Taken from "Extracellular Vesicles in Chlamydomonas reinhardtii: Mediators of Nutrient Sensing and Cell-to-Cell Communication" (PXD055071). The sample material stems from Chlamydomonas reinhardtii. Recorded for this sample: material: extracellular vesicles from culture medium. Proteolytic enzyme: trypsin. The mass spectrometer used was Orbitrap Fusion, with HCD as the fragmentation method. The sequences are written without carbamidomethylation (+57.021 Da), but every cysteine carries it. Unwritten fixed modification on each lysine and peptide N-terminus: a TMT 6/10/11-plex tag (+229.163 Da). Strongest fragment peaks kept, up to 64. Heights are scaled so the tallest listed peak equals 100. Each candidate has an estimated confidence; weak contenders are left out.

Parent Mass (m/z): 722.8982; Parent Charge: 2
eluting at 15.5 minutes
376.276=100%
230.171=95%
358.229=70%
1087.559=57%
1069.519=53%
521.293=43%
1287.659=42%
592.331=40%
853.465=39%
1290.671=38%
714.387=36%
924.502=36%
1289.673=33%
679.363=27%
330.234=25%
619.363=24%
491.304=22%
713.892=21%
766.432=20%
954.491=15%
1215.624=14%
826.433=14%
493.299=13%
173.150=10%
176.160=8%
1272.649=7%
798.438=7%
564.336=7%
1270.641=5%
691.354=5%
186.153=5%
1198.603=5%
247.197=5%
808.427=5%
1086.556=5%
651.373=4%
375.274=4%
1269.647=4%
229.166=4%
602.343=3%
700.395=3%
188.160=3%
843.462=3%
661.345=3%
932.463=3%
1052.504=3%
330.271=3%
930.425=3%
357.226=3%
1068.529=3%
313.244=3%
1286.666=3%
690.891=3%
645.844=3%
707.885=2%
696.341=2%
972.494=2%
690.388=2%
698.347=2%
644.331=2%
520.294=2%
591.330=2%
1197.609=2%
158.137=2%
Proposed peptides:
#1 QYASFQDK | confident, 99%
Mods: only the fixed ones | Formula: C60[13C]8H103N13[15N]2O19 | Calculated monoisotopic mass: 1443.7764 Da | Intensity explained: 75% | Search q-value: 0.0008 | Order not fixed by the main ion series: none
Peaks accounted for: 376.276 is y1, 491.304 is y2, 619.363 is y3, 766.432 is y4, 853.465 is y5, 924.502 is y6, 1087.559 is y7, 358.229 is b1, 521.293 is b2, 592.331 is b3, 679.363 is b4, 826.433 is b5, 954.491 is b6, 1069.519 is b7, 808.427 is b5-H2O, 330.234 is a1, 493.299 is a2, 564.336 is a3, 798.438 is a5, 713.892 is precursor-H2O++, 714.387 is precursor-NH3++, 230.171 is whole tag